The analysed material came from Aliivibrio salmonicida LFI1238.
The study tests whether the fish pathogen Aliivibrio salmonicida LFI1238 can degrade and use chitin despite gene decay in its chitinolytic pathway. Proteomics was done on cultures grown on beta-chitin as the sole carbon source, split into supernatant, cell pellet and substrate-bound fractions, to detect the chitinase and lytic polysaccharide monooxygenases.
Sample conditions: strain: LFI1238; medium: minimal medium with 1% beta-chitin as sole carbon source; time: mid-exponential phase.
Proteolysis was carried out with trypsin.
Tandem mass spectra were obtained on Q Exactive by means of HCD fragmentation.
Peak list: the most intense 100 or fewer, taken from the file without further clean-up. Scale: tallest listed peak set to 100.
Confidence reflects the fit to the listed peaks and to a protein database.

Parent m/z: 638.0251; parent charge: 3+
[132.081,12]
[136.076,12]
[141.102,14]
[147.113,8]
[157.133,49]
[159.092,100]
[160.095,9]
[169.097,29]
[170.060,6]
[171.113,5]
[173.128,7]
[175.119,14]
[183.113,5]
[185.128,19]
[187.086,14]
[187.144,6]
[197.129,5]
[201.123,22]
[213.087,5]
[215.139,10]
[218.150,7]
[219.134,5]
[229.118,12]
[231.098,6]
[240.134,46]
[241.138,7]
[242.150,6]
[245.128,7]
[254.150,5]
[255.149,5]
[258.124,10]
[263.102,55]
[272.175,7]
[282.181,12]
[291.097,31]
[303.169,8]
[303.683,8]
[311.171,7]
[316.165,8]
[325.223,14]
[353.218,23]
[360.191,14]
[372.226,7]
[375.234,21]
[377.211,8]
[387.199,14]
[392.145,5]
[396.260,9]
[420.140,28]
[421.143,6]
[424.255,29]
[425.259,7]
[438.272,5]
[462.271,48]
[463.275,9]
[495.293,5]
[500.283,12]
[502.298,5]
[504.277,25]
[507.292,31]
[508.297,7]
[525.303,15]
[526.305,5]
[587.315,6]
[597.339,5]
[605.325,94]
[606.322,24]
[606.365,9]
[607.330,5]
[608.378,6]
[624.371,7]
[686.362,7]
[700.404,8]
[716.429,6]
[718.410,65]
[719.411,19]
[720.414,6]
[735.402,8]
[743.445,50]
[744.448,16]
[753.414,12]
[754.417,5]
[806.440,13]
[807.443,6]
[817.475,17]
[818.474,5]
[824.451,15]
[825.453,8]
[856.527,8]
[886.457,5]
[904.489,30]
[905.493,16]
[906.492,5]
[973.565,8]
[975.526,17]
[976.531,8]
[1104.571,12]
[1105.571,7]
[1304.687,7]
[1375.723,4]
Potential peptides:
1. ALPAALATVEAWLTERLS | almost certain
PTMs: none; Chemical formula: C87H142N22O26; Monoisotopic mass: 1911.0466 Da; Precursor error: +3.6 ppm; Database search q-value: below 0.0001; Measured neutral mass: 1911.053 Da; Stretches of unproven order: A1-L2, T8-V9, L17-S18
Interpreted peaks: 219.134 -> y2; 375.234 -> y3; 504.277 -> y4; 605.325 -> y5; 303.169 -> y5++; 718.410 -> y6; 904.489 -> y7; 975.526 -> y8; 1104.571 -> y9; 1304.687 -> y11; 1375.723 -> y12; 185.128 -> b2; 282.181 -> b3; 353.218 -> b4; 424.255 -> b5; 608.378 -> b7; 201.123 -> y2-H2O; 587.315 -> y5-H2O; 700.404 -> y6-H2O; 157.133 -> a2; 325.223 -> a4; 396.260 -> a5; 141.102 -> PA-CO internal; 169.097 -> PA internal; 187.144 -> LT-CO internal; 197.129 -> LT-H2O internal; 213.087 -> TE-H2O internal; 215.139 -> LT internal; 229.118 -> VE internal; 231.098 -> TE internal; 240.134 -> PAA internal; 258.124 -> AW internal; 387.199 -> TER internal; 500.283 -> LTER internal; 525.303 -> PAALAT internal; 159.092 -> Imm-W; 160.095 -> Imm-W isotope; 241.138 -> PAA internal isotope; 425.259 -> b5 isotope; 526.305 -> PAALAT internal isotope; 719.411 -> y6 isotope; 720.414 -> y6 2nd isotope; 905.493 -> y7 isotope; 906.492 -> y7 2nd isotope; 976.531 -> y8 isotope; 1105.571 -> y9 isotope